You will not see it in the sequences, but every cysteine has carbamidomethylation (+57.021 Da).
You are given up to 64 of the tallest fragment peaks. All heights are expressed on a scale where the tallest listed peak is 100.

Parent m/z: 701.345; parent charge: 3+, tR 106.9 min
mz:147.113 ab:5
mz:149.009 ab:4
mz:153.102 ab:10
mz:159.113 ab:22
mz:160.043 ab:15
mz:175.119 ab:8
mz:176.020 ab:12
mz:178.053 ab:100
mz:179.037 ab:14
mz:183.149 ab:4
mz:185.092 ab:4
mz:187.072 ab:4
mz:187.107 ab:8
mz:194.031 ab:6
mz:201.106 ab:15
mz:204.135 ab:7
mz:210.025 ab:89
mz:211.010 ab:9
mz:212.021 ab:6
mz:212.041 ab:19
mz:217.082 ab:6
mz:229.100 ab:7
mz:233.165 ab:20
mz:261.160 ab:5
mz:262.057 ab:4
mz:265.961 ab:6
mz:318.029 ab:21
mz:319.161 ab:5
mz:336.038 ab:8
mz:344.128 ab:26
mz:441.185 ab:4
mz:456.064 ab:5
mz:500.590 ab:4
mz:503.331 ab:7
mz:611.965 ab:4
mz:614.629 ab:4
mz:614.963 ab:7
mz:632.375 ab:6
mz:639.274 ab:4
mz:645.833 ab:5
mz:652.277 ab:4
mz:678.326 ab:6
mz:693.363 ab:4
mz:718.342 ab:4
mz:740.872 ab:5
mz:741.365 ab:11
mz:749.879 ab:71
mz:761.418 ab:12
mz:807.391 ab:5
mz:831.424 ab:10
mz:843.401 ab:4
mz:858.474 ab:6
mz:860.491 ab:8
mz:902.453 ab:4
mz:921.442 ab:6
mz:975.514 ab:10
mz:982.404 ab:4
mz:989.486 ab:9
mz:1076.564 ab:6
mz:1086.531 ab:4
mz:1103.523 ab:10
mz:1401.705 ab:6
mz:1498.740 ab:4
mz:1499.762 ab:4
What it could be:
1) LFPMDPPNNTDVEESIKR (99%)
Chemical formula: C91H144N24O31S
Theoretical neutral mass: 2101.0150 Da
Matched intensity: 32%
Cleavages seen: 11 of 17
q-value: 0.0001
Residues whose order the peaks leave open: L1-F2, P3-M4, P7-N9, S15-K17
Fragment matches:
- 749.879: y13 2+
- 344.128: PMD internal
- 233.165: a2
- 761.418: y6
- 741.365: y13-NH3 2+
- 975.514: y8
- 175.119: y1
- 860.491: y7
- 503.331: y4
- 614.963: y16 3+ 13C
- 921.442: y16 2+
- 632.375: y5
- 1401.705: y12
- 1076.564: y9
- 261.160: b2
- 807.391: y14 2+
- 740.872: y13-H2O 2+
- 614.629: y16 3+
- 1498.740: y13
- 639.274: PPNNTD internal
- 652.277: PMDPPN internal

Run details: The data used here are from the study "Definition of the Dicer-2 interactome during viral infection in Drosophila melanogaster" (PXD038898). Organism: Drosophila melanogaster. Conditions of this sample: material: whole adult flies; extract: anti-GFP immunoprecipitate. Proteolysis was carried out with trypsin. Instrument for these spectra: Q Exactive.